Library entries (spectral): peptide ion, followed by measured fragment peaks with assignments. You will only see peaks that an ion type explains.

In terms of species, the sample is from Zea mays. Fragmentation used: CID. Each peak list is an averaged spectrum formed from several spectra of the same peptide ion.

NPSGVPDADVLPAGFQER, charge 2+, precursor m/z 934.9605
338.143, 11 b4-H2O
356.154, 18 b4
427.224, 22 a5
432.215, 3 y3
438.193, 21 b5-NH3
455.217, 100 b5
667.297, 4 b7
707.845, 22 y13 2+
738.334, 6 b8
786.379, 7 y7-H2O
804.389, 56 y7
877.921, 15 y17 2+
925.941, 8 precursor-H2O 2+
1016.540, 8 y9
1065.509, 15 b11
1414.681, 32 y13
How sure: near certain, 99%